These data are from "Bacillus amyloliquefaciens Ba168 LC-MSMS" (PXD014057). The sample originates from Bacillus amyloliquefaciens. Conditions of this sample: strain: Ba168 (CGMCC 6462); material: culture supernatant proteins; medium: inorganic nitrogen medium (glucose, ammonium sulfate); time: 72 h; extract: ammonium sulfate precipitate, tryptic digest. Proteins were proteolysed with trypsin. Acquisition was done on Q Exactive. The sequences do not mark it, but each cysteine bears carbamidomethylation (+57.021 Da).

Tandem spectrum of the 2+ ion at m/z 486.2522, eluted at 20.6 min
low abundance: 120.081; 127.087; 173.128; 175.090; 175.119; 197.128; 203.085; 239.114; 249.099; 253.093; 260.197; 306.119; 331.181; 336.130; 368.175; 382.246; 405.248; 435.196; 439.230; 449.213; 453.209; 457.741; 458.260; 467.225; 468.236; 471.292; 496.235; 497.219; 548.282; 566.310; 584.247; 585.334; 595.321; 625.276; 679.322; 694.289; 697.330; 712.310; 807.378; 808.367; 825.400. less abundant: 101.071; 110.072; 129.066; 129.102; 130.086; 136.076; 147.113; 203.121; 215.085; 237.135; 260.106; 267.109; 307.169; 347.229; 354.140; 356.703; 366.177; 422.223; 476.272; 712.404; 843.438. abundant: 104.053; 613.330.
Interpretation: GAMVHESLK
Estimated probability: 0.99
Molecular formula: C41H70N12O13S
Mass error: -0.8 ppm
Matched intensity: 83%
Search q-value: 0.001
Cleavage: one end was not made by the enzyme
Residues the ladder does not order: none
What each peak is: 147.113 -> y1 | 260.197 -> y2 | 347.229 -> y3 | 476.272 -> y4 | 613.330 -> y5 | 307.169 -> y5(2+) | 712.404 -> y6 | 356.703 -> y6(2+) | 843.438 -> y7 | 422.223 -> y7(2+) | 457.741 -> y8(2+) | 129.066 -> b2 | 260.106 -> b3 | 496.235 -> b5 | 625.276 -> b6 | 712.310 -> b7 | 825.400 -> b8 | 129.102 -> y1-H2O | 130.086 -> y1-NH3 | 458.260 -> y4-H2O | 595.321 -> y5-H2O | 807.378 -> b8-H2O | 101.071 -> a2 | 468.236 -> a5 | 175.090 -> int. AM-CO | 203.085 -> int. AM | 237.135 -> int. VH | 239.114 -> int. HE-CO | 249.099 -> int. HE-H2O | 267.109 -> int. HE | 336.130 -> int. HES-H2O | 354.140 -> int. HES | 366.177 -> int. VHE | 368.175 -> int. MVH | 453.209 -> int. VHES | 467.225 -> int. HESL | 497.219 -> int. MVHE | 104.053 -> Imm-M | 110.072 -> Imm-H